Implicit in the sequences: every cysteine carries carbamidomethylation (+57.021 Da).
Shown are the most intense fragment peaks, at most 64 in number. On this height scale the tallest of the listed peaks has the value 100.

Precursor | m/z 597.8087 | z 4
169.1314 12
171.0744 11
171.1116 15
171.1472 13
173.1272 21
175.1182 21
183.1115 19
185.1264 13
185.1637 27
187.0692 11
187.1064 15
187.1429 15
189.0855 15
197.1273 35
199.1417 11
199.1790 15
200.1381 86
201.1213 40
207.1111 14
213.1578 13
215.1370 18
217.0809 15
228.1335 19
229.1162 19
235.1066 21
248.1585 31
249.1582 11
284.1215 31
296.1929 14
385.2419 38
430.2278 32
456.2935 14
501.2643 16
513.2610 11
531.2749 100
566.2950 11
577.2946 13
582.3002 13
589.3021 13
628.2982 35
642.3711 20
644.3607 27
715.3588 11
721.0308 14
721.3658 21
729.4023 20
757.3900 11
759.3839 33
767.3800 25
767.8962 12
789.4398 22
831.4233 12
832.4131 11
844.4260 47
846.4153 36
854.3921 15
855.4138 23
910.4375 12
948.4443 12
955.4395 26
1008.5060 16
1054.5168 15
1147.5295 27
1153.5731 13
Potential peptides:
  NILDRQDPPSVVVTSHQ(deam)APGEK [85%]
  none of these [15%]
Molecular formula: C102H166N30O36
Precursor error: -1.0 ppm
Share of listed intensity explained: 21%
Cleavages seen: 8 of 21
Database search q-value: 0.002
Observed mass: 2387.206 Da
Residues whose order the peaks leave open: N1-I2, L3-V11, H16-Q17, P19-K22
Identified fragments:
| m/z | ion |
|---|---|
| 200.1381 | a2 |
| 228.1335 | b2 |
| 430.2278 | y4 |
| 501.2643 | y5 |
| 577.2946 | y11²⁺ |
| 721.0308 | y20³⁺ |
| 721.3658 | y20³⁺ 13C |
| 767.3800 | y7 |
| 854.3921 | y8 |
| 955.4395 | y9 |
| 1054.5168 | y10 |
| 1153.5731 | y11 |

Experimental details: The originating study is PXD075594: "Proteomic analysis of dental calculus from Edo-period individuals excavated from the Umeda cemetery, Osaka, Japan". Palaeoproteomic analysis of dental calculus from premodern commoners buried in an urban cemetery, used to identify dietary proteins and assess the accessibility of food items. Calculus from each individual was extracted separately, and EDTA and pellet fractions were analysed by LC-MS/MS alongside bone collagen stable isotope analysis. Sample details: organism: Homo sapiens; material: dental calculus (archaeological). The digestion used trypsin. Peptides were fragmented with HCD and the spectra were recorded on Q Exactive Plus.